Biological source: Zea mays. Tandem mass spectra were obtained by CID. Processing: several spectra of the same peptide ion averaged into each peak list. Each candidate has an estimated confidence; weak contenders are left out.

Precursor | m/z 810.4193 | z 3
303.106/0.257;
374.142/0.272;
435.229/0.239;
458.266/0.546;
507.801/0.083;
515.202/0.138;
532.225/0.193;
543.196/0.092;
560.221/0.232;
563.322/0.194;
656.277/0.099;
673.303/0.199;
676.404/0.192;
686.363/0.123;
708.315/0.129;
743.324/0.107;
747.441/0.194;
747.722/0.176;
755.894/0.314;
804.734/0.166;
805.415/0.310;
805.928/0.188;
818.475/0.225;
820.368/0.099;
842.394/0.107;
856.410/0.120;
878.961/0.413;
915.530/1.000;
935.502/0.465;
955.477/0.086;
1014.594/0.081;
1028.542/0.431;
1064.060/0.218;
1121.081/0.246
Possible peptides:
1. GMNAWLFVHTEEVPAALKPYR (99%)
Modified residues: none; Chemical formula: C113H169N29O29S; Monoisotopic mass: 2428.2362 Da; Matched intensity: 85%; Backbone bonds with an ion: 14 of 20; Order taken from the database: G1-M2, H9-E12, P19-R21
Peak labels: b3 at 303.106, b4 at 374.142, y3 at 435.229, y8(2+) at 458.266, y9(2+) at 507.801, a5 at 532.225, b5-NH3 at 543.196, b5 at 560.221, y4 at 563.322, b6-NH3 at 656.277, b6 at 673.303, y5 at 676.404, b12(2+) at 708.315, y6 at 747.441, y19(3+) at 747.722, y13(2+) at 755.894, precursor-NH3(3+) at 804.734, y7 at 818.475, b7 at 820.368, y15(2+) at 878.961, y8 at 915.530, y16(2+) at 935.502, y9 at 1014.594, y17(2+) at 1028.542, y18(2+) at 1064.060, y19(2+) at 1121.081